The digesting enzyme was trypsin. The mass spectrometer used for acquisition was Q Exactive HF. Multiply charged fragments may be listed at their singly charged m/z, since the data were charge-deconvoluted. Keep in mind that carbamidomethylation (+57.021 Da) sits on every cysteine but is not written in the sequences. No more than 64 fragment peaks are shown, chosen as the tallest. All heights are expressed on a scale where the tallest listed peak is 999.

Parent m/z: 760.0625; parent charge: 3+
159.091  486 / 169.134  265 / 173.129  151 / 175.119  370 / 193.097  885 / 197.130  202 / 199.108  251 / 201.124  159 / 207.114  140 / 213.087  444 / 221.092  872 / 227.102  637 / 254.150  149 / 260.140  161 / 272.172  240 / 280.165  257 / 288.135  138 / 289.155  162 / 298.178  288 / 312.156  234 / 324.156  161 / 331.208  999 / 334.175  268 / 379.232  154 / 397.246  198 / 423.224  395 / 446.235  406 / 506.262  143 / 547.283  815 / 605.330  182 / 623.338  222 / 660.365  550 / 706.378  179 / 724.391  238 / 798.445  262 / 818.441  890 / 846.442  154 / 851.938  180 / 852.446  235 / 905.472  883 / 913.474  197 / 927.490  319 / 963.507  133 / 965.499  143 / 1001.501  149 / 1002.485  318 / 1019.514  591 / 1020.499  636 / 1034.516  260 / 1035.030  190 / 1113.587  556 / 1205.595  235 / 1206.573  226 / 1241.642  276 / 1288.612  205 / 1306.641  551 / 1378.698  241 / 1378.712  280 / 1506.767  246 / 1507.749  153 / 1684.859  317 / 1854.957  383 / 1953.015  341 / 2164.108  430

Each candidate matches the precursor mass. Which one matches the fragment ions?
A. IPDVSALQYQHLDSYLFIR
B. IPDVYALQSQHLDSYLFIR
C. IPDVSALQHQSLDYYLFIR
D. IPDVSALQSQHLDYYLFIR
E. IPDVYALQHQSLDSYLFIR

The answer is E. The counts of b and y ions that match are 6 for A, 8 for B, 4 for C, 4 for D and 10 for E.

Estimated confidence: 90%
Ions assigned:
mz,ion
175.119,y1
298.178,a3
312.156,int(PDV)
334.175,int(VYA)
798.445,y6
913.474,y7
927.490,y15 2+
1019.514,b9-H2O
1020.499,b9-NH3
1034.516,y17 2+
1113.587,y9
1241.642,y10
1378.712,y11
1506.767,y12
1953.015,y16